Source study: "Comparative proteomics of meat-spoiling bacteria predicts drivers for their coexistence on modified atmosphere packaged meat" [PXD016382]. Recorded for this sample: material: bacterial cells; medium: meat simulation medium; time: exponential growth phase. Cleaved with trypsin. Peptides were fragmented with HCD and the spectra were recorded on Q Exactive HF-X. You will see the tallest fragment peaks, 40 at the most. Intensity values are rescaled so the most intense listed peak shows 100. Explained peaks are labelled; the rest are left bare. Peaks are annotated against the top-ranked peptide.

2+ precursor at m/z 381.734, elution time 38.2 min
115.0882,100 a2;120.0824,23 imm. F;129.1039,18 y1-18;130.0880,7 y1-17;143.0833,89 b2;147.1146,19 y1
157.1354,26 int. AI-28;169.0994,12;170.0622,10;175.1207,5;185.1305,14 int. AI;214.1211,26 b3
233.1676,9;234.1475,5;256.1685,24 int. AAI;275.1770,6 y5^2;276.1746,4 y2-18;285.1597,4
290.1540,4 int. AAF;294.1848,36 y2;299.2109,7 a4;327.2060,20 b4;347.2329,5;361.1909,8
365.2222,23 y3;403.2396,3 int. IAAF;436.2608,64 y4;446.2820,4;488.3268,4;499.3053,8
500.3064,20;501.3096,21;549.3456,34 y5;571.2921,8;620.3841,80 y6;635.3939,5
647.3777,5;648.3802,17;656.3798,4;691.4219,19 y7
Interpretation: AAAIAAFK (0.99)
Neutral mass: 761.453 Da
Termini: one end was not made by the enzyme